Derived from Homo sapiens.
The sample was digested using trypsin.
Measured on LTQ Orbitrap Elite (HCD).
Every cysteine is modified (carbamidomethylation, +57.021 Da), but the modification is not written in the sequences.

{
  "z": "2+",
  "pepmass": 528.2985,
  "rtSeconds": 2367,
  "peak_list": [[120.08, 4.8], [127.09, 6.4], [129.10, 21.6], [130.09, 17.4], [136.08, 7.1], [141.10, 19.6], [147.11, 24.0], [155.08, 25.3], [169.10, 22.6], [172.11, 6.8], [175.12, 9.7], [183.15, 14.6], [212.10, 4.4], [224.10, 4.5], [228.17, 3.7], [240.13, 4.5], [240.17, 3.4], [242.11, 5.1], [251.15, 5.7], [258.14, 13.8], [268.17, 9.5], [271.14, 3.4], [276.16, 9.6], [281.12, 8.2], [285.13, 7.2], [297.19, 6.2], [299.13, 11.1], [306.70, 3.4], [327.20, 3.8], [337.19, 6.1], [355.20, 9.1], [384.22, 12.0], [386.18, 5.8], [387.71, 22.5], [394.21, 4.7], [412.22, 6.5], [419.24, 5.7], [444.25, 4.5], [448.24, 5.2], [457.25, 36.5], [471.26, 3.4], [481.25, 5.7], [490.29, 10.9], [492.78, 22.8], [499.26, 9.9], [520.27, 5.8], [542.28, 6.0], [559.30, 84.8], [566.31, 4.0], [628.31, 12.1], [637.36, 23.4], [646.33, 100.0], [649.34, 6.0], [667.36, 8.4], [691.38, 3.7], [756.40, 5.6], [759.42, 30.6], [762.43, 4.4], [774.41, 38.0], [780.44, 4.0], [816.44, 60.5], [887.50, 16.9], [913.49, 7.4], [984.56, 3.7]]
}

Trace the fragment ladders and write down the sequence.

The neutral mass is 1054.582 Da for the 2+ precursor at m/z 528.2985.

Take water plus a proton (19.018) as the start and read the y series from the C-terminus:
y1 147.11: +128.09 = K
y2 276.16: +129.05 = E
y4 490.29: +214.13 = tentatively L/I + T, order unknown
y5 637.36: +147.07 = F
y6 774.41: +137.05 = H
y7 887.50: +113.09 = L/I
y8 984.56: +97.06 = P
Going from the last y ion to the whole peptide (MH+): 71.03 = A

b-ion series, N-terminus onward, starting at 1.007 (a proton):
b2 169.10: +168.09 = tentatively A + P, order unknown
b4 419.24: +250.14 = tentatively H + L/I, order unknown
b5 566.31: +147.07 = F
b6 667.36: +101.05 = T
b7 780.44: +113.08 = L/I
Final b -> MH+ less water: 257.14 = tentatively E + K, or R + T, order unknown

Answer: the peptide is APIHFTIEK, with calculated mass 1054.581 Da. Caveat: nothing in these steps tells L from I.

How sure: confident
Peak identities: {"immonium F": 120.08, "y1-H2O": 129.10, "y1-NH3": 130.09, "a2": 141.10, "y1": 147.11, "b2": 169.10, "y2-H2O": 258.14, "y2": 276.16, "internal-HFT": 386.18, "y6++": 387.71, "b4": 419.24, "y7++": 444.25, "y4": 490.29, "y8++": 492.78, "b5": 566.31, "y5": 637.36, "b6-H2O": 649.34, "b6": 667.36, "y6-H2O": 756.40, "b7-H2O": 762.43, "y6": 774.41, "b7": 780.44, "y7": 887.50, "y8": 984.56}